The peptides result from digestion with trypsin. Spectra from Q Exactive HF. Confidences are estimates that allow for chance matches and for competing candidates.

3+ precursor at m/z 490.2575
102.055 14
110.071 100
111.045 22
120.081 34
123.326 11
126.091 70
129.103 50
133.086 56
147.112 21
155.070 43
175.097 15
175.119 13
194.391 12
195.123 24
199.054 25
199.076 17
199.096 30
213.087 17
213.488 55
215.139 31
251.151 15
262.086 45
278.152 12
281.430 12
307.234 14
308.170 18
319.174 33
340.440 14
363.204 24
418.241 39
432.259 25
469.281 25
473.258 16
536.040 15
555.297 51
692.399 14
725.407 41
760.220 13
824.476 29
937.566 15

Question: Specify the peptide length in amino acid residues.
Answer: Residues: 12.

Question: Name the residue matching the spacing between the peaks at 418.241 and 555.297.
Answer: The match is histidine (H): gap 137.056, residue mass 137.059.

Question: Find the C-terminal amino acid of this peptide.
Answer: It is arginine (R).

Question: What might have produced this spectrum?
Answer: C[+57.0215]EEILVK[+42.0106]HVGSR (0.99)

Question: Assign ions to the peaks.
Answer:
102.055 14 imm(E)
110.071 100 imm(H)
111.045 22 unknown
120.081 34 unknown
123.326 11 unknown
126.091 70 imm(K(ac)-NH3)
129.103 50 unknown
133.086 56 unknown
147.112 21 unknown
155.070 43 unknown
175.097 15 unknown
175.119 13 y1
194.391 12 unknown
195.123 24 unknown
199.054 25 unknown
199.076 17 unknown
199.096 30 unknown
213.087 17 unknown
213.488 55 unknown
215.139 31 unknown
251.151 15 unknown
262.086 45 a2
278.152 12 y5^2+
281.430 12 unknown
307.234 14 unknown
308.170 18 unknown
319.174 33 y3
340.440 14 unknown
363.204 24 y6^2+
418.241 39 y4
432.259 25 unknown
469.281 25 y8^2+
473.258 16 unknown
536.040 15 unknown
555.297 51 y5
692.399 14 unknown
725.407 41 y6
760.220 13 unknown
824.476 29 y7
937.566 15 y8

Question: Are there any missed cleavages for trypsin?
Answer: None.

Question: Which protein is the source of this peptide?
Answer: Filamin-A (FLNA, P21333), residues 2601 to 2612.

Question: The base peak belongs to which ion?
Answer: Assignment for m/z 110.071: imm(H), i.e. the immonium ion of histidine.

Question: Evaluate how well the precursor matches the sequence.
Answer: Compared with the calculated m/z (490.2574), the error amounts to +0.2 ppm.